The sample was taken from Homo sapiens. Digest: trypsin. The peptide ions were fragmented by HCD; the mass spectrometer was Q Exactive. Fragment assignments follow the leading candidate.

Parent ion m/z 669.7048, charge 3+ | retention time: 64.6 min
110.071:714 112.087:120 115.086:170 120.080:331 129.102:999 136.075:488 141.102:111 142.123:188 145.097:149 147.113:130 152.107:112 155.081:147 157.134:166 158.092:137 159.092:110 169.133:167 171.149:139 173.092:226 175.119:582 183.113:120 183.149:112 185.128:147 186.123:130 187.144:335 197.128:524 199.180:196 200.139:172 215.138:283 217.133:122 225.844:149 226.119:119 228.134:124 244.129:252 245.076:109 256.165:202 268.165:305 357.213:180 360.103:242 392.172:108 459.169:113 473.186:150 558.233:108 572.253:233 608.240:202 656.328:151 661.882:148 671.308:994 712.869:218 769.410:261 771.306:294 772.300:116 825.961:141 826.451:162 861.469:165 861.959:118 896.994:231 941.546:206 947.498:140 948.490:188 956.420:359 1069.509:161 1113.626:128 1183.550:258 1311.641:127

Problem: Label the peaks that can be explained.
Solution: imm R-NH3 = 112.087; imm Y = 136.075; y(1)-NH3 = 158.092; y(1) = 175.119; a(2) = 187.144; b(2)-H2O = 197.128; b(2) = 215.138; internal TAA-H2O = 226.119; internal TAA = 244.129; internal AAL = 256.165; b(3)-H2O = 268.165; b(4) = 357.213; y(3) = 392.172; y(5) = 608.240; y(11)++ = 656.328; y(12)++ = 712.869; y(13)++ = 769.410; y(6) = 771.306; y(14)++ = 825.961; y(15)++ = 861.469; y(16)++ = 896.994; y(8) = 956.420; y(9) = 1069.509; y(10) = 1183.550; y(11) = 1311.641

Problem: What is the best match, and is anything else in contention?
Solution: LTAALILKNIGKYSEC(+57.02)GR
Chance of being right: 99%